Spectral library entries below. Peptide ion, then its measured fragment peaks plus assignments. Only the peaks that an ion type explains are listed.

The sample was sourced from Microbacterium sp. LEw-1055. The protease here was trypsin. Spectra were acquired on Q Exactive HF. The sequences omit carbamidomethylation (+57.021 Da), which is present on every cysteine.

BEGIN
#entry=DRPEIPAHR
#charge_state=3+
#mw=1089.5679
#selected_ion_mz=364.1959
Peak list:
86.097;100% imm L/I | 175.120;34% y1 | 255.110;23% b2-NH3 | 272.136;34% b2 | 383.214;26% y3 | 480.270;26% y4 | 498.230;93% b4
END
P(correct): 99%

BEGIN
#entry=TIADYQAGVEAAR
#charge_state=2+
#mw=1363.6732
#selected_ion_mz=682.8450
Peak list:
101.071;7% imm Q | 136.076;21% imm Y | 175.119;7% y1 | 187.144;100% a2 | 215.139;32% b2 | 602.326;18% y6 | 673.364;21% y7 | 801.414;7% y8 |
964.480;15% y9 | 1150.532;15% y11
END
P(correct): 99%